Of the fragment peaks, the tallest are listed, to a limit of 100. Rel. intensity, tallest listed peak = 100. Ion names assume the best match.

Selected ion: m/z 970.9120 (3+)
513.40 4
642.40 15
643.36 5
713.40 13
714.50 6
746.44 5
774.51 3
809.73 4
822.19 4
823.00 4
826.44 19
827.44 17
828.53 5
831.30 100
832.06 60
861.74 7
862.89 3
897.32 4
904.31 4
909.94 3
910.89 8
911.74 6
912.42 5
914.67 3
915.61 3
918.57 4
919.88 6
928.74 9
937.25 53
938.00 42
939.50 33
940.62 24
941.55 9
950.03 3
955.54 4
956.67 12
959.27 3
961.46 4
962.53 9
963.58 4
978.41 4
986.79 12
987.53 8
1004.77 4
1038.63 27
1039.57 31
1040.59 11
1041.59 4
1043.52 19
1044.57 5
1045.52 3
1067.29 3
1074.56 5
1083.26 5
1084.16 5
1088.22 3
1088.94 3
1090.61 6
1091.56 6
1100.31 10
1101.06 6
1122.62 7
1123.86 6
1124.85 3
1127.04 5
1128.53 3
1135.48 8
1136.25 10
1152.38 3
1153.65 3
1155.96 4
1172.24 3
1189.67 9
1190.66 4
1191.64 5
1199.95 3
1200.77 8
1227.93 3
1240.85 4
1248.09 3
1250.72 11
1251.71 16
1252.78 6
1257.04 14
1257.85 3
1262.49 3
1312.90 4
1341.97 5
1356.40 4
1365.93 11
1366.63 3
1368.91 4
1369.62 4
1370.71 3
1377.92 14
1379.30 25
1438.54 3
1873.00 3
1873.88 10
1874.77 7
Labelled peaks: 746.44 is y6 | 961.46 is y9 | 1189.67 is y11 | 831.30 is y14^2 | 1873.00 is y16 | 937.25 is y16^2 | 986.79 is y17^2 | 1043.52 is y18^2 | 1135.48 is y20^2 | 513.40 is b3 | 642.40 is b4 | 713.40 is b5 | 826.44 is b6 | 939.50 is b7 | 1038.63 is b8 | 1250.72 is b10 | 910.89 is b14^2 | 1083.26 is b18^2 | 1368.91 is b23^2 | 643.36 is b4 M+1 | 714.50 is b5 M+1 | 940.62 is b7 M+1
Call: [TMT6plex]-GIIEALLVPDGGK[TMT6plex]VEGGTPLFTLR (0.99)
Modified residues: a TMT 6/10/11-plex tag on the N-terminus and a TMT 6/10/11-plex tag on K13 | Precursor error: +5.0 ppm | Bonds covered: 12 of 23 | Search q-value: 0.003 | Taxon: Mus musculus | Peptide ends: one end was not made by the enzyme | Order not fixed by the main ion series: G1-I3, P9-D10, G11-K13, G16-T18, P19-L23

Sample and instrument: The sample analysed here came from Mus musculus. Proteolysis was carried out with trypsin. Fragmentation by CID; spectra measured on LTQ Orbitrap Velos. Fragment m/z values are accurate only to about 0.5.